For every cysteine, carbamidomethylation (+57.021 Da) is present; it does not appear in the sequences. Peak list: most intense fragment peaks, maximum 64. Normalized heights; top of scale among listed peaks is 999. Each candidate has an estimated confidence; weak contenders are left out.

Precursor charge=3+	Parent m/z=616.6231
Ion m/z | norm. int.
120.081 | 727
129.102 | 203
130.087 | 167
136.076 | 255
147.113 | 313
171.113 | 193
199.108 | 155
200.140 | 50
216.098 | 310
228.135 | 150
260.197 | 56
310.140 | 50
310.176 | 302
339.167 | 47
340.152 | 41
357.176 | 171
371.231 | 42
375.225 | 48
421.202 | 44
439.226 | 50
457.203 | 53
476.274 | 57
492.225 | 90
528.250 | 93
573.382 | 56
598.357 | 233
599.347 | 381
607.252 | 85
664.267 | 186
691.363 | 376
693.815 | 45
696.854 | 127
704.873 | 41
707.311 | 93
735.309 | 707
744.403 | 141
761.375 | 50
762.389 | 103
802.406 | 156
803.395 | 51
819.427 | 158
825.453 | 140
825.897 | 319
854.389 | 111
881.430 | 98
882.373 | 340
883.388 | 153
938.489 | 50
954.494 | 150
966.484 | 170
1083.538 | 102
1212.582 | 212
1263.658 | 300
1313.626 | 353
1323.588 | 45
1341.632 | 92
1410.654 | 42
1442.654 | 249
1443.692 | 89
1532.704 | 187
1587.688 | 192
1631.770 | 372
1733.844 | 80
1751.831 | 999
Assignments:
147.113  y1
375.225  y3
476.274  y4
691.363  y6
819.427  y7
966.484  y8
492.225  b5
607.252  b6
664.267  b7
735.309  b8
882.373  b9
129.102  y1-H2O
130.087  y1-NH3
802.406  y7-NH3
1410.654  y13-NH3
707.311  a8
120.081  immonium F
Rank 1: [Gln->pyro-Glu]-QATHADGAFFQSQTVEK (confidence 99%)
PTMs: cyclisation to pyroglutamate on the N-terminus
Chemical formula: C81H118N22O28
Theoretical neutral mass: 1846.8486 Da
Precursor mass error: -0.6 ppm
Share of listed intensity explained: 34%
Backbone bonds with an ion: 10 of 16
Protein match: ADP-ribosylation factor-like protein 6-interacting protein 4 (LOC113496863, A0A7E5VV71)
Residues: 145-161
Organism: Trichoplusia ni
Residues whose order the peaks leave open: Q1-A5, S12-Q13, V15-E16

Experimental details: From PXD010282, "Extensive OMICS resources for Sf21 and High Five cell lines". Organisms in this study: Spodoptera frugiperda and Trichoplusia ni. Conditions of this sample: strain: High Five; material: cells; extract: tryptic peptides, high pH reversed-phase prefractionated; method: MaxQuant Andromeda peak list, HCD FTMS. Protease used: trypsin. Where isotope peaks gave a fragment's charge, it was converted to its singly charged m/z.